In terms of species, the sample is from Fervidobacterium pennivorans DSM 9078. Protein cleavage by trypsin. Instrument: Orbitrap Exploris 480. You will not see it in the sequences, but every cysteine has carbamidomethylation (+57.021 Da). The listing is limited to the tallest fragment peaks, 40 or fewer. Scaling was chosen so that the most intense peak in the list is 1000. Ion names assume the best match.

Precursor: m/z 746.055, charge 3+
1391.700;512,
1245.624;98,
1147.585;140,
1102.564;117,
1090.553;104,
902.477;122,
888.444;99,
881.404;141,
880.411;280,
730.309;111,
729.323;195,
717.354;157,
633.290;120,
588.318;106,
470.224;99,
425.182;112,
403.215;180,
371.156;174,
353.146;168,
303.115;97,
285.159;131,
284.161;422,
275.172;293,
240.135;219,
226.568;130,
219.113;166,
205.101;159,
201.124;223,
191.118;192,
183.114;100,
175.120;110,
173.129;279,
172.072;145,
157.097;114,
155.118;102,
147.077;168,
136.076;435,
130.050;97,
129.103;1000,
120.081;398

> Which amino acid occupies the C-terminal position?
Glutamine (Q)

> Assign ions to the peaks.
147.077 y1, 275.172 y2, 588.318 y5, 880.411 y7, 1090.553 y9, 1147.585 y10, 1391.700 y12, 902.477 y16²⁺, 201.124 b2, 717.354 b7, 130.050 y1-NH3, 183.114 b2-H2O, 284.161 b3-H2O, 173.129 a2, 172.072 GN internal, 285.159 GNL internal, 303.115 MGN internal, 120.081 immonium F, 136.076 immonium Y

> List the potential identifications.
LSTMGNLKPFGPLYENAQKQ
Reliability: 99%

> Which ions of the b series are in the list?
b2 and b7.

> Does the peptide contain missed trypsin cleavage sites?
Yes: after K19 (1 in all).